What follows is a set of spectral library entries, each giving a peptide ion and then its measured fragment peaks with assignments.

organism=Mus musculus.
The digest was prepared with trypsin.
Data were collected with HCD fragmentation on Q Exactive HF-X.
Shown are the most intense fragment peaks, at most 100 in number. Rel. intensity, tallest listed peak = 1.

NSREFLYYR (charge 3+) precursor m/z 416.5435
m/z 87.056, Int. 0.159 "a1"
m/z 87.100, Int. 0.097
m/z 88.040, Int. 0.085
m/z 91.055, Int. 0.031
m/z 120.081, Int. 0.857 "imm(F)"
m/z 129.102, Int. 0.790
m/z 136.076, Int. 0.963 "imm(Y)"
m/z 147.113, Int. 0.360
m/z 175.119, Int. 0.618 "y1"
m/z 185.165, Int. 1.000
m/z 213.160, Int. 0.242
m/z 246.156, Int. 0.088
m/z 247.129, Int. 0.097
m/z 260.197, Int. 0.382
m/z 295.141, Int. 0.082
m/z 299.140, Int. 0.105
m/z 303.653, Int. 0.093
m/z 321.156, Int. 0.112 "y2-NH3"
m/z 331.197, Int. 0.075
m/z 338.182, Int. 0.456 "y2"
m/z 359.192, Int. 0.100
m/z 406.760, Int. 0.079
m/z 487.225, Int. 0.131 "b4"
m/z 501.245, Int. 0.854 "y3"
m/z 567.288, Int. 0.197 "y8^2"
m/z 571.319, Int. 0.111
m/z 572.280, Int. 0.109
m/z 606.298, Int. 0.131 "a5"
m/z 614.331, Int. 0.132 "y4"
m/z 617.264, Int. 0.107 "b5-NH3"
m/z 618.382, Int. 0.690
m/z 634.293, Int. 0.199 "b5"
m/z 702.349, Int. 0.054
m/z 717.454, Int. 0.095
m/z 719.376, Int. 0.047
m/z 730.354, Int. 0.026 "b6-NH3"
m/z 747.376, Int. 0.044 "b6"
m/z 847.479, Int. 0.020
m/z 890.441, Int. 0.020 "y6"
Estimated confidence: 0.99

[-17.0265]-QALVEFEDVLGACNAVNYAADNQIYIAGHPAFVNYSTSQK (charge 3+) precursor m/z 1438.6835
m/z 296.161, Int. 0.106 "b3"
m/z 342.202, Int. 0.076 "int. LVE"
m/z 362.204, Int. 0.067 "y3"
m/z 367.234, Int. 0.327 "a4"
m/z 392.145, Int. 0.094 "int. FED"
m/z 395.229, Int. 0.676 "b4"
m/z 406.161, Int. 0.092 "int. EFE"
m/z 417.154, Int. 0.036
m/z 463.244, Int. 0.055
m/z 491.213, Int. 0.075 "int. FEDV"
m/z 496.279, Int. 0.028 "a5"
m/z 499.196, Int. 0.027
m/z 503.177, Int. 0.106
m/z 521.188, Int. 0.412 "int. EFED"
m/z 524.272, Int. 1.000 "b5"
m/z 550.283, Int. 0.117 "y5"
m/z 602.244, Int. 0.059
m/z 620.256, Int. 0.199
m/z 621.251, Int. 0.052
m/z 643.348, Int. 0.033 "a6"
m/z 671.341, Int. 0.424 "b6"
m/z 713.346, Int. 0.078 "y6"
m/z 719.311, Int. 0.034
m/z 733.342, Int. 0.071
m/z 753.870, Int. 0.085 "y14^2"
m/z 793.322, Int. 0.040
m/z 800.383, Int. 0.198 "b7"
m/z 827.389, Int. 0.178 "y7"
m/z 891.945, Int. 0.098 "y16^2"
m/z 915.410, Int. 0.350 "b8"
m/z 926.457, Int. 0.094 "y8"
m/z 986.482, Int. 0.036 "a9"
m/z 996.467, Int. 0.036 "b9-H2O"
m/z 1014.478, Int. 0.272 "b9"
m/z 1069.539, Int. 0.087 "y19^2"
m/z 1073.527, Int. 0.093 "y9"
m/z 1127.558, Int. 0.149 "b10"
m/z 1162.577, Int. 0.113 "y21^2"
m/z 1163.555, Int. 0.086
m/z 1198.097, Int. 0.127 "y22^2"
m/z 1241.619, Int. 0.765 "y11"
m/z 1279.621, Int. 0.091 "y23^2"
m/z 1336.648, Int. 0.220 "y24^2"
m/z 1378.672, Int. 0.102 "y12"
m/z 1386.177, Int. 0.094 "y25^2"
m/z 1435.702, Int. 0.240 "y13"
m/z 1479.217, Int. 0.127
m/z 1506.742, Int. 0.290 "y14"
m/z 1530.725, Int. 0.304
m/z 1594.252, Int. 0.448 "y30^2"
m/z 1619.820, Int. 0.126 "y15"
m/z 1650.790, Int. 0.228 "y31^2"
m/z 1700.837, Int. 0.077
m/z 1758.342, Int. 0.082
m/z 1782.893, Int. 0.208 "y16"
m/z 1822.862, Int. 0.050
m/z 1895.909, Int. 0.072 "y35^2"
m/z 1896.891, Int. 0.092
m/z 1897.956, Int. 0.030
m/z 1919.898, Int. 0.031 "b18"
m/z 1920.869, Int. 0.030
m/z 1946.892, Int. 0.061
m/z 1960.912, Int. 0.024
m/z 2024.034, Int. 0.025 "y18"
m/z 2059.977, Int. 0.025
m/z 2061.948, Int. 0.013 "b20"
m/z 2121.054, Int. 0.013 "y19-NH3"
m/z 2138.071, Int. 0.092 "y19"
m/z 2141.043, Int. 0.014
m/z 2236.090, Int. 0.014
m/z 2253.146, Int. 0.048
m/z 2254.102, Int. 0.048
m/z 2263.050, Int. 0.010
m/z 2324.142, Int. 0.054 "y21"
m/z 2395.171, Int. 0.049 "y22"
m/z 2475.179, Int. 0.012
m/z 2558.226, Int. 0.019 "y23"
m/z 2656.160, Int. 0.012
m/z 2672.275, Int. 0.026 "y24"
Estimated confidence: 0.99